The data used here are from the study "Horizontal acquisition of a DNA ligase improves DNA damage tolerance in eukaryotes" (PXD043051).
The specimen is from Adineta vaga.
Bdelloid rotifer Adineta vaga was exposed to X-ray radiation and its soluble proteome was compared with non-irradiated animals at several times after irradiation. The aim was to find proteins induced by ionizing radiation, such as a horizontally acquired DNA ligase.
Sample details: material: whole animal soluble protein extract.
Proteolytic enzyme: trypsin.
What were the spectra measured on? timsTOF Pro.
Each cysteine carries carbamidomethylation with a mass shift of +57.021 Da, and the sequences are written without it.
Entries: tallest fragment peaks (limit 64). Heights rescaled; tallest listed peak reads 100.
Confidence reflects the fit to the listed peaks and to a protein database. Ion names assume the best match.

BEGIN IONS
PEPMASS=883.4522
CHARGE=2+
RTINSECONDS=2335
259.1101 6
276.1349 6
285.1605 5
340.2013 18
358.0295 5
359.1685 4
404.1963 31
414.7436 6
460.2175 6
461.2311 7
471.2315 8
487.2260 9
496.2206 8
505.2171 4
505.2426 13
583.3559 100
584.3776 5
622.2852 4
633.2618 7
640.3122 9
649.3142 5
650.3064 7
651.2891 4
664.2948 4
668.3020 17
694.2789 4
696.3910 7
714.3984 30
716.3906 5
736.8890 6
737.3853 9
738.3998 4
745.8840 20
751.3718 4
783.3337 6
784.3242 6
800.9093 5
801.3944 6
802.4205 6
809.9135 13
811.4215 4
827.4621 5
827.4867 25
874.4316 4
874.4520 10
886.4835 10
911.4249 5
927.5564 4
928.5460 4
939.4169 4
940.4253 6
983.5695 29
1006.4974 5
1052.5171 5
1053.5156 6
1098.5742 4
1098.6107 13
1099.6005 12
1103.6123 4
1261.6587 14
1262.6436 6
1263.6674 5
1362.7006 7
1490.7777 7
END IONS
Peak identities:
583.3559 y6
714.3984 y7 +M
827.4867 y8 +I
983.5695 y10 +GV
1098.6107 y11 +D
1261.6587 y12 +Y
1362.7006 y13 +T
1490.7777 y14 +Q
745.8840 y14++
809.9135 y15++ +Q
276.1349 b2 +FQ
404.1963 b3 +Q
505.2426 b4 +T
668.3020 b5 +Y
783.3337 b6 +D
939.4169 b8 +GV
1052.5171 b9 +I
736.8890 y14-H2O++
737.3853 y14-NH3++
800.9093 y15-H2O++
259.1101 b2-NH3
487.2260 b4-H2O
651.2891 b5-NH3
801.3944 b15-H2O++
640.3122 a5
911.4249 a8
874.4520 prec-H2O++
340.2013 internal PGGK
1053.5156 b9 isotope
Candidate sequences:
  FQQTYDGVIMPGGKPK - 0.99
Monoisotopic mass: 1764.8869 Da
Precursor mass error: +1.7 ppm
Intensity explained: 69%
Bond coverage: 9 of 15
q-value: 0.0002
Source protein: Ribosomal protein L11 (B3G4T3)
Location: 193-208
Peptide ends: one end was not made by the enzyme